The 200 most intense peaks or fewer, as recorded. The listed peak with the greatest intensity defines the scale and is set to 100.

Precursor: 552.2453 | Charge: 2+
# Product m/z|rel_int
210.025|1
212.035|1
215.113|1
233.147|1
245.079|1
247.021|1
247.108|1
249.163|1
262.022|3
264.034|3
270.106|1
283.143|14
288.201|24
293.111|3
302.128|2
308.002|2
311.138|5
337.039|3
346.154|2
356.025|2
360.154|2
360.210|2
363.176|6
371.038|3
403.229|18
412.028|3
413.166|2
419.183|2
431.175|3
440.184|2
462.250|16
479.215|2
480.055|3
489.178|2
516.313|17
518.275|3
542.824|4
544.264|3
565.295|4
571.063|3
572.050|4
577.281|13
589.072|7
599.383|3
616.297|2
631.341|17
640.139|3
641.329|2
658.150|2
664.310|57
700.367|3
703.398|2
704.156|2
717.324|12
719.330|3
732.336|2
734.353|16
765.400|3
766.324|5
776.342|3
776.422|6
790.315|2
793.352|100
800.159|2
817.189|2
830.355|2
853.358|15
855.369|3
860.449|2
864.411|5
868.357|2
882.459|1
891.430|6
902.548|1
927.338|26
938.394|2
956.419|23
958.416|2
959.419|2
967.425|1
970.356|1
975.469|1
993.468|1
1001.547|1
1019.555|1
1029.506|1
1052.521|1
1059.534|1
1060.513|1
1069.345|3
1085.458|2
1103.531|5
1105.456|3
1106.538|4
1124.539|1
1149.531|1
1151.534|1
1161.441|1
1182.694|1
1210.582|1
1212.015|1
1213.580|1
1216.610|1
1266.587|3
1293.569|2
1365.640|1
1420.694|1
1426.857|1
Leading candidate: FYESDVMGR - high
Mods: none; Calculated mass: 1102.4753 Da; Error: +0.6 ppm; Share of listed intensity explained: 43%; Bond coverage: 6 of 8; Taxon: Homo sapiens; Measured neutral mass: 1102.476 Da; Specificity: one end was not made by the enzyme; Residues whose order the peaks leave open: M7-R9
Annotation: y_7 at 793.352, y_6 at 664.310, y_8 at 956.419, y_4 at 462.250, a_2 at 283.143, y_5 at 577.281, y_3 at 363.176, b_2 at 311.138, int(ESDV) at 431.175, int(YE) at 293.111, y_8-H2O at 938.394, y_3-NH3 at 346.154, b_3 at 440.184, y_2-NH3 at 215.113

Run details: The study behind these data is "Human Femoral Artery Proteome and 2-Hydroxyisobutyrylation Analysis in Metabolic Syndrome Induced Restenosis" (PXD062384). Sample from Homo sapiens. Digestion of the proteins employed trypsin. The instrument was timsTOF Pro. Peaks come from MaxQuant's processed lists, in which most multiply charged fragments are given as 1+.